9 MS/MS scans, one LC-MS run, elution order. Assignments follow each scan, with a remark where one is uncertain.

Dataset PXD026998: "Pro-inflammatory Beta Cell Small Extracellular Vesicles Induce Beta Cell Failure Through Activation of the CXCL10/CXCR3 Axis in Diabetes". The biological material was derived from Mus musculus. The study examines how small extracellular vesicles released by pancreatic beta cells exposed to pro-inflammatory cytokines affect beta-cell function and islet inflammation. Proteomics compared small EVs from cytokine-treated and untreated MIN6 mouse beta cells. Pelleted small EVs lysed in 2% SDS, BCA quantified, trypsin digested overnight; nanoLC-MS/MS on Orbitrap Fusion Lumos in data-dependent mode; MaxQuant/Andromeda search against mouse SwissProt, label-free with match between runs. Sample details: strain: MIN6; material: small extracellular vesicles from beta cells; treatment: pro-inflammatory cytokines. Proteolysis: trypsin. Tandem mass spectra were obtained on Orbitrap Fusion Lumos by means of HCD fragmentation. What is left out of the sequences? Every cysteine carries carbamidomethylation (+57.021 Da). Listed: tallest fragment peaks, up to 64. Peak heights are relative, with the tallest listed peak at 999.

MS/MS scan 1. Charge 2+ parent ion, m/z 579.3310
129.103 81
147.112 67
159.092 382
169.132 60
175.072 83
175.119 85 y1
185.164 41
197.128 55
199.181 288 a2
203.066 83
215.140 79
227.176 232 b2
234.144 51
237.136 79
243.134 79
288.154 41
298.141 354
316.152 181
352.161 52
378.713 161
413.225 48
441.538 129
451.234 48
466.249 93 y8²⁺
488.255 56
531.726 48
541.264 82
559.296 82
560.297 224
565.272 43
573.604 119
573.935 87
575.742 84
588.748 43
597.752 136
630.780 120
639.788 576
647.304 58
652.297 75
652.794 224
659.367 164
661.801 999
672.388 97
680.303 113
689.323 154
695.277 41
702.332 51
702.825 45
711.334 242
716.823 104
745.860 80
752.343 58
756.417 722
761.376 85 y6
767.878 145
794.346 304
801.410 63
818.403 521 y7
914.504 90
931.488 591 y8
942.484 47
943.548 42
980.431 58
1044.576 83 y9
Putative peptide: ILIGNEELTR, probability 0.75
Probable co-eluting peptide: VHDVNDNWPVFTHR [z=3] - b2 237.136, b3 352.161, y3 413.225, b4 451.234, y4 560.297, b5 565.272, y5 659.367, b6 680.303, y6 756.417, b7 794.346, b8 980.431

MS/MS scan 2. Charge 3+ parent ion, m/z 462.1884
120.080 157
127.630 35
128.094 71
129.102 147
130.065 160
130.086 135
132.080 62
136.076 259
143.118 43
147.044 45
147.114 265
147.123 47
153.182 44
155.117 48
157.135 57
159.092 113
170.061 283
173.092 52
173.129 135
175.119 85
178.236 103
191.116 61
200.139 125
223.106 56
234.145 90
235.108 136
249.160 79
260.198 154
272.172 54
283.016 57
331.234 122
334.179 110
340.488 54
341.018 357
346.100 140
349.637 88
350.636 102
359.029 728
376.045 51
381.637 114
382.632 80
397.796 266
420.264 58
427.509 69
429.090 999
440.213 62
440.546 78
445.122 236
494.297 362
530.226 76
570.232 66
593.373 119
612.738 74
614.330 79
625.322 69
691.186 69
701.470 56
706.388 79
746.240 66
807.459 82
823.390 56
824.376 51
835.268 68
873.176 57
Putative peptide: not identified

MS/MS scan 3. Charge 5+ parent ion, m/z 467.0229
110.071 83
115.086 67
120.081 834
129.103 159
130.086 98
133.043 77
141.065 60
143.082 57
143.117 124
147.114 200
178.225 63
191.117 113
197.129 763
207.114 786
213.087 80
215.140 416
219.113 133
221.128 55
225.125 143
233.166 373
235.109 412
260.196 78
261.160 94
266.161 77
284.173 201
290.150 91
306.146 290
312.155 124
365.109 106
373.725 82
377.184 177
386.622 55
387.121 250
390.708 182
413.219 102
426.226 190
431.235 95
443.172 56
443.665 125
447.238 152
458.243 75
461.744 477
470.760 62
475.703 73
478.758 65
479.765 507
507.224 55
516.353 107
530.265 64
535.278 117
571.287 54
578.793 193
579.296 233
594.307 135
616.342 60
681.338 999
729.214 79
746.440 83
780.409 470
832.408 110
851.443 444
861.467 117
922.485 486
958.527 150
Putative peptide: no reliable match
Seems to contain ions of: ELSFAAVSFYHK [z=3] - y1 147.114, y2 284.173, y3 447.238, y4 594.307, y5 681.338, y6 780.409, y7 851.443

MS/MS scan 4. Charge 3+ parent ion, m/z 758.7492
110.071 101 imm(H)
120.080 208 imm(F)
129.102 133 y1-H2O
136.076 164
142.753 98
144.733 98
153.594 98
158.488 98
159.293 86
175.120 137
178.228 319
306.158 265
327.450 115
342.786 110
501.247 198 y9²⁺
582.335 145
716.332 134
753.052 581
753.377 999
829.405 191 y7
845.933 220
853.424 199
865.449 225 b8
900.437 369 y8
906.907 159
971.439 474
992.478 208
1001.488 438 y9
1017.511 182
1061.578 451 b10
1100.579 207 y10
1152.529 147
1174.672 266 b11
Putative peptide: ALAFHPVEPVLVTASEDHTLK, probability 0.90
Chemical formula: C104H164N26O31 | Precursor mass error: +8.9 ppm | Explained intensity: 36% | Protein match: Striatin-3 (Strn3, Q9ERG2) | Order not shown by the fragments: A1-E8, P9-V10, S15-K21

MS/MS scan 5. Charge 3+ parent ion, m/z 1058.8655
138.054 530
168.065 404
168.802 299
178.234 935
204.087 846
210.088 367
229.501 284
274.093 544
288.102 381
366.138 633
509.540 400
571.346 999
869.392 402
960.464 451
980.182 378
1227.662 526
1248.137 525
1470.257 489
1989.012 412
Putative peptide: unassigned

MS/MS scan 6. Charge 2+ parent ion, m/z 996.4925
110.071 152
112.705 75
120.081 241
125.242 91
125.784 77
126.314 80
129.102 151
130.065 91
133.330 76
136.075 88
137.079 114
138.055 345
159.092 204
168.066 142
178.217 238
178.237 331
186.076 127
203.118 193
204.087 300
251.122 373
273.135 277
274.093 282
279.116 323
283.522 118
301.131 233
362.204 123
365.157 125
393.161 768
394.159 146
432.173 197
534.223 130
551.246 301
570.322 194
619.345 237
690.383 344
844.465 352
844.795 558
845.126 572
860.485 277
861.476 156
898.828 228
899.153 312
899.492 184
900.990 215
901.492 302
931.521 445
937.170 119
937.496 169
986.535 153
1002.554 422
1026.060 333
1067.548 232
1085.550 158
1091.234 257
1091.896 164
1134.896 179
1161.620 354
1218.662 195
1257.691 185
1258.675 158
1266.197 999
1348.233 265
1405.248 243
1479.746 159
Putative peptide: no confident match

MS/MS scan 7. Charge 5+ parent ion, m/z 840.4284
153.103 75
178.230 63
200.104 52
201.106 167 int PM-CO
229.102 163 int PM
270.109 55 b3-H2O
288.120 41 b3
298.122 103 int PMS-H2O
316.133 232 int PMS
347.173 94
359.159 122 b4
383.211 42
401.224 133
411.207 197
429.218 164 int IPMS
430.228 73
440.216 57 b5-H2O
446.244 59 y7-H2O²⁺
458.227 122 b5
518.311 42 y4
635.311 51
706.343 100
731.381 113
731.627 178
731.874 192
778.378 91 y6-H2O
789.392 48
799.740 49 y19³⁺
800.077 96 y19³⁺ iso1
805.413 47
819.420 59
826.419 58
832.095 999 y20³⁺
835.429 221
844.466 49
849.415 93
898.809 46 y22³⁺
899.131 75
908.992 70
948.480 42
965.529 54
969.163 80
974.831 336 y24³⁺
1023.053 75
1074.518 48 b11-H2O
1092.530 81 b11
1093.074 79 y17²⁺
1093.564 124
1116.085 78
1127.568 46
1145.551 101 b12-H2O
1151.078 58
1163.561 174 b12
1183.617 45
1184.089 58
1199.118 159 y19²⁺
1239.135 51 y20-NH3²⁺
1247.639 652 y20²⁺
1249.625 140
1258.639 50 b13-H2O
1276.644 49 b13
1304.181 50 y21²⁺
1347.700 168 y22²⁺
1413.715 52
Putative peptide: GTEAVGSTFLEAIPMSLPPDVEFNRPFLCILYDRNTK, probability 0.90
Chemical formula: C189H293N47O57S2 | Precursor mass error: +3.4 ppm | Explained intensity: 61% | Protein match: Alpha-1-antiproteinase (SERPINA1, P34955) | Order not shown by the fragments: G1-E3, G6-E11, P14-M15, P19-D20, V21-D33, R34-K37

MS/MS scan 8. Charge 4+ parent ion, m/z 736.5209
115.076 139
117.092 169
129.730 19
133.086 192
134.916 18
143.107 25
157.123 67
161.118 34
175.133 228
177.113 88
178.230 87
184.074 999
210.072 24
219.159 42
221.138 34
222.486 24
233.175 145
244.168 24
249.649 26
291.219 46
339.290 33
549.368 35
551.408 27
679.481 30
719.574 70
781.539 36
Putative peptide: unassigned

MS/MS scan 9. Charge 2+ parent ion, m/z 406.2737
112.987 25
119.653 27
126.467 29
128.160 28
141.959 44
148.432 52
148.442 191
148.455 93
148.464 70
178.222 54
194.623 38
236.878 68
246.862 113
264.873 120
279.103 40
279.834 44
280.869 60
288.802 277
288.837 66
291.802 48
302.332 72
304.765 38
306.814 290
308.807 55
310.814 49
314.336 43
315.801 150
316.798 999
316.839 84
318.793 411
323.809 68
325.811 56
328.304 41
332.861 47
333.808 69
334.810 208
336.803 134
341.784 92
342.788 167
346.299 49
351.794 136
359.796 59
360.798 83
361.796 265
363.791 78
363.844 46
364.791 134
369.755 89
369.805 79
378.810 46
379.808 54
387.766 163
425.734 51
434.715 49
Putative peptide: no reliable match